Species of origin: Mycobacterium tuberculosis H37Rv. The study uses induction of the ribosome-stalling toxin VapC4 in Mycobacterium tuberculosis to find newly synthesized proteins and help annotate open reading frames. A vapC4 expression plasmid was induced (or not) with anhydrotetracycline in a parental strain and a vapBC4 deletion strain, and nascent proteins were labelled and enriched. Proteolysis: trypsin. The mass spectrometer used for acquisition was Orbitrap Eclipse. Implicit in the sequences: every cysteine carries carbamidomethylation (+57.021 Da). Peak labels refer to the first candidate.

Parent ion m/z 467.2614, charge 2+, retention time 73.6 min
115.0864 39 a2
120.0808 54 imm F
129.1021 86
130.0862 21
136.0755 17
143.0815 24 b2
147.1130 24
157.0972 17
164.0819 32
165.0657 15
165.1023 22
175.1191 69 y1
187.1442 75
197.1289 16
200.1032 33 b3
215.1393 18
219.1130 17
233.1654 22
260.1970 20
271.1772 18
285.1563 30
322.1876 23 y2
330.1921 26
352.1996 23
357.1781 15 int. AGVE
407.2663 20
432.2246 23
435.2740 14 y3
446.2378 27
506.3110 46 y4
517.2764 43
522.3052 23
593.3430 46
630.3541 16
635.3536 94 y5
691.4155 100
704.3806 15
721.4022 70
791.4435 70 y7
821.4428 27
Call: AAGVEAIFR [99%]
Mods: none
Elemental formula: C42H68N12O12
Calculated monoisotopic mass: 932.5080 Da
Mass error: +0.3 ppm
Share of listed intensity explained: 35%
Cleavages seen: 7 of 8
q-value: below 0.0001
Species: Mycobacterium tuberculosis
Precursor neutral mass: 932.508 Da